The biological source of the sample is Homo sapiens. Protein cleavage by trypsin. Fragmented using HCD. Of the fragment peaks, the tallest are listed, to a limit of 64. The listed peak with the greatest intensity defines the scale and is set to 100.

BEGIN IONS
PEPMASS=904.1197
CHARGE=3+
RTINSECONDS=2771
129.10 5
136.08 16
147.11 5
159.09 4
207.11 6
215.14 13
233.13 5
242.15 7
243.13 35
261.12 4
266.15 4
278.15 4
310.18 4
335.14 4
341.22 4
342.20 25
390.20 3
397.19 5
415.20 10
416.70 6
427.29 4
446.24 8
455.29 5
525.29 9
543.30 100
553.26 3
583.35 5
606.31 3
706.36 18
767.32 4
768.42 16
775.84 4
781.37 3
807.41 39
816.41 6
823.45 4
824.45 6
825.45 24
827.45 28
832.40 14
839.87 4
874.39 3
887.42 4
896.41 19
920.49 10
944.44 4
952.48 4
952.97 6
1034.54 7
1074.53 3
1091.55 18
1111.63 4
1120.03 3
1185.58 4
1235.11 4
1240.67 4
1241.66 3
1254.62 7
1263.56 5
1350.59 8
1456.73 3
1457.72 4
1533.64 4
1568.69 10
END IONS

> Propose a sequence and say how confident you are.
LEVLQSQKGQESEYGNITYPPAMK 99%

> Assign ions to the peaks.
129.10 [y1-H2O], 136.08 [immonium Y], 147.11 [y1], 215.14 [a2], 242.15 [internal-LQ], 243.13 [b2], 261.12 [y2-NH3], 266.15 [internal-PPA], 278.15 [y2], 335.14 [internal-YGN], 341.22 [internal-VLQ], 342.20 [b3], 397.19 [internal-PPAM], 427.29 [a4], 446.24 [y4], 455.29 [b4], 543.30 [y5], 583.35 [b5], 706.36 [y6], 807.41 [y7], 887.42 [b16-NH3^2+], 920.49 [y8], 952.48 [b17^2+], 952.97 [b17^2+ isotope], 1034.54 [y9], 1074.53 [y10-NH3], 1091.55 [y10], 1120.03 [y20-NH3^2+], 1254.62 [y11], 1456.73 [b13]